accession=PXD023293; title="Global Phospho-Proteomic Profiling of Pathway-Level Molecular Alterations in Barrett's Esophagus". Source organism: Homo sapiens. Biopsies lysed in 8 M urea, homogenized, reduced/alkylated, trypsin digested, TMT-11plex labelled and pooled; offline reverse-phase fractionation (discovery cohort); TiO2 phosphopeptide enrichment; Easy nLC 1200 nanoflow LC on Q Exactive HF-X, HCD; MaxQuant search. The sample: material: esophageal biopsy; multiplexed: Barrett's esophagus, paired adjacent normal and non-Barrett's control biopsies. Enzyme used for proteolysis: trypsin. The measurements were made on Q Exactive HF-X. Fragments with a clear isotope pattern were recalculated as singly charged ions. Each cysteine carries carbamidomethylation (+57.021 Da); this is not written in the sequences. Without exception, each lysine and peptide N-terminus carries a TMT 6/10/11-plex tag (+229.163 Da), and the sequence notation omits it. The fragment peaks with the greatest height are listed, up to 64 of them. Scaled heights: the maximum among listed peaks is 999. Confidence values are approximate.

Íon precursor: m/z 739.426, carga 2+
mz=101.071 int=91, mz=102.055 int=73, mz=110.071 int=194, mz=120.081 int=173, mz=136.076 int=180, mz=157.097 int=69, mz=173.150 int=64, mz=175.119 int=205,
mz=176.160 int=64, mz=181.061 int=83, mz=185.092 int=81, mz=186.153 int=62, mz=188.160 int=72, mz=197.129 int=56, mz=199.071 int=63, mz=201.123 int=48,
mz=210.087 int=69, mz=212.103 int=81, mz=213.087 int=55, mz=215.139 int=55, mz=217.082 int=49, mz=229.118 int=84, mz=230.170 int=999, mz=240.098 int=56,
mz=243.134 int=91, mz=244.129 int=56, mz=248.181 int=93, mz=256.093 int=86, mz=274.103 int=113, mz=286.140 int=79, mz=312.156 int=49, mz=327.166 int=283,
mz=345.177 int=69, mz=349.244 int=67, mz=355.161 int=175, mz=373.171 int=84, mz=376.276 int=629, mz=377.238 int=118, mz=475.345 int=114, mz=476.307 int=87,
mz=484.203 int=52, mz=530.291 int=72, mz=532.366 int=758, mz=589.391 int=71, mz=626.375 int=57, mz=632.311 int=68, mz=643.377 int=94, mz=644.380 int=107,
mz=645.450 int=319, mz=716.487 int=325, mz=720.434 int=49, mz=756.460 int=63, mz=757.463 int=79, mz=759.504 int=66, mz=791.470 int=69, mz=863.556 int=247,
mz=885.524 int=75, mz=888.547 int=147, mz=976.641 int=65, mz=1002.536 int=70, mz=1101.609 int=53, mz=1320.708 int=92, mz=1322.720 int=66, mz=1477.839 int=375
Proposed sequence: FVLMATPNLSR
Posterior probability: 0.90
Chemical formula: C64[13C]4H113N16[15N]O17S; Calculated monoisotopic mass: 1476.8326 Da; Bonds covered: 6 of 10; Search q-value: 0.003; Source protein: Arf-GAP with GTPase, ANK repeat and PH domain-containing protein 1 (AGAP1, Q9UPQ3); Residues: 831-841; Protein's organism: Homo sapiens; Observed mass: 1476.837 Da; Order not shown by the fragments: T6-S10
Fragment assignments: imm F (120.08), y1 (175.12), whole tag (230.17), a1 (349.24), b1 (377.24), b2 (476.31), b3 (589.39), b4 (720.43), b5 (791.47), y9 (1002.54), y10 (1101.61), parent (1477.84)